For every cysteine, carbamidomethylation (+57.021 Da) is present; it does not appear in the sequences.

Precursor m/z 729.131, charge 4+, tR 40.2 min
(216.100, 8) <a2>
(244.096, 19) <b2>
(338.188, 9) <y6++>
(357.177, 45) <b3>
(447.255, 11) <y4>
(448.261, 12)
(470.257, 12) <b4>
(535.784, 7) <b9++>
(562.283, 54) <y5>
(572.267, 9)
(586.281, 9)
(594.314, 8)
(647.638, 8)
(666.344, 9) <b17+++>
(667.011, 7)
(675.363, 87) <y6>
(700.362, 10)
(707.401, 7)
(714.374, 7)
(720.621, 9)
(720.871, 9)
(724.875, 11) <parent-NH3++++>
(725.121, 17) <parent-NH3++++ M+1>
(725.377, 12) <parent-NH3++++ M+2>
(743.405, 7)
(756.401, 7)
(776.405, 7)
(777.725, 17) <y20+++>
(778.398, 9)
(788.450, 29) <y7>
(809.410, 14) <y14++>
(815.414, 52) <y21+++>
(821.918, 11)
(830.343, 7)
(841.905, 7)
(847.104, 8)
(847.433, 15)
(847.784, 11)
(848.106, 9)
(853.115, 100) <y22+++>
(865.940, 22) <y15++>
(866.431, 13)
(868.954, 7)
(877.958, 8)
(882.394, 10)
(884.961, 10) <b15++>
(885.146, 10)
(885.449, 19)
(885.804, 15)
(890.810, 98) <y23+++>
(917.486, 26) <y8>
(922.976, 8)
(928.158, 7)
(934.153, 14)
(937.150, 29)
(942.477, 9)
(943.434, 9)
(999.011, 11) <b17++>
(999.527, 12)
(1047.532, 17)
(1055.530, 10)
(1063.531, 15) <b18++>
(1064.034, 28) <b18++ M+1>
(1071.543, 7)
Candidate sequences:
1. NEIILDRDTIIDKDNVEEIIDSNVK, probability 0.99
Modified residues: none
Monoisotopic mass: 2912.4979 Da
Explained intensity: 65%
Bond coverage: 13 of 24
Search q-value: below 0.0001
From protein: DNA-directed RNA polymerase subunit beta (rpoB, A0A444W1D3)
Measured neutral mass: 2912.495 Da
Order not shown by the fragments: N1-E2, D6-T9, D12-N15, V16-E17, S22-K25

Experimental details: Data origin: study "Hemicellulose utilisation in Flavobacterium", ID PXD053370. The sample comes from Flavobacterium sp. F52. Recorded for this sample: material: whole cells; medium: minimal A medium with glucose. Digest: trypsin. Analysis was carried out on Orbitrap Fusion.